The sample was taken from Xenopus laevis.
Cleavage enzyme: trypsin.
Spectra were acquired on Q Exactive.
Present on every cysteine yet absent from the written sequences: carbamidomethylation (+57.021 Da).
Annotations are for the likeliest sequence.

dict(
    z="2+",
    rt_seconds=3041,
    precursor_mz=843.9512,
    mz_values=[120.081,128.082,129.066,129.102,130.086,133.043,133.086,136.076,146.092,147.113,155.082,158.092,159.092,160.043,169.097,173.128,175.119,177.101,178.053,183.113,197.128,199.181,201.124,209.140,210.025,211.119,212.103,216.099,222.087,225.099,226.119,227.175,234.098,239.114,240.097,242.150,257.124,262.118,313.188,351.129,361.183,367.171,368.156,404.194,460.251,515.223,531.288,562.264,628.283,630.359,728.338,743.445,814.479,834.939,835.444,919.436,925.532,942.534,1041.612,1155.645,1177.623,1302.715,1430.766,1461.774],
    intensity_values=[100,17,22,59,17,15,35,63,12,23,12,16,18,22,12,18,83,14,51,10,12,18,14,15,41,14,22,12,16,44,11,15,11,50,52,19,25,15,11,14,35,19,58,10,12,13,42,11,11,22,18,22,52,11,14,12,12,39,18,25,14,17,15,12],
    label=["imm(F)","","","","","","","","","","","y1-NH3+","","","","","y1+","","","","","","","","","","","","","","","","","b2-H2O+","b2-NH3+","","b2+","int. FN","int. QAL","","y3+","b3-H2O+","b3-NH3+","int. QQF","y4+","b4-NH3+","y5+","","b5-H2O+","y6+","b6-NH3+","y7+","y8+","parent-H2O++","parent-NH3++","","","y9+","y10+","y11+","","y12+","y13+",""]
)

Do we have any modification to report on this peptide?
Nope.

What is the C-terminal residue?
Arginine, i.e. R.

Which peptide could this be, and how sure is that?
QQQFNVQALVAVGER
Conf.: confident

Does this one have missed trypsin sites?
No missed sites.